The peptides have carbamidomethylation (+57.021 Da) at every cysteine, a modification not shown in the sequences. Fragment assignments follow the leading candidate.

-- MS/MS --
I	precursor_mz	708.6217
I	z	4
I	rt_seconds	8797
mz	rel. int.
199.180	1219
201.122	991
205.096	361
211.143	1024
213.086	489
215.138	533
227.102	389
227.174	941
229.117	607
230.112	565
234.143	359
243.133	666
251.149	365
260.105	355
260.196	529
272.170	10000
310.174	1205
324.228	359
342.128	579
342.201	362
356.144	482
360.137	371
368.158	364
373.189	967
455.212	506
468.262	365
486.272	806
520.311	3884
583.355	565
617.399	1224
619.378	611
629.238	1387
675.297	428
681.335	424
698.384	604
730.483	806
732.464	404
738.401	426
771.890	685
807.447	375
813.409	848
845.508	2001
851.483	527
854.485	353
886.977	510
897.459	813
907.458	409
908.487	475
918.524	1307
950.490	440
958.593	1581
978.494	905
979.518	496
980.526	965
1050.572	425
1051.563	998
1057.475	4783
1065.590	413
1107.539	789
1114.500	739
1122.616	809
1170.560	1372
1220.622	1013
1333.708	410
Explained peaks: y2 (272.170) | y7 (807.447) | y8 (908.487) | y9 (979.518) | y10 (1050.572) | b2 (260.105) | b3 (373.189) | b4 (486.272) | b10 (1114.500) | y13-NH3++ (681.335) | b4-H2O (468.262) | internal-ATG (230.112) | internal-LLP (324.228) | internal-DLL (342.201) | internal-PEE (356.144) | internal-PEESAD (629.238)
Suggested sequence: QMLLPEESADLLLEAQAATGHIIDPR (prob. 0.90)
PTMs: none | Chemical formula: C123H203N33O41S | Error: +1.5 ppm | Bonds covered: 9 of 25 | Source protein: Desmoplakin b (LOC115591463, A0A671W225) | Protein positions: 2013-2038

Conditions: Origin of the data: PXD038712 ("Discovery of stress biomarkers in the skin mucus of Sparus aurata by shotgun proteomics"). The sample derives from Sparus aurata. Recorded for this sample: material: skin mucus; treatment: repeated net-handling. Digestion of the proteins employed trypsin. Instrument of acquisition: Q Exactive.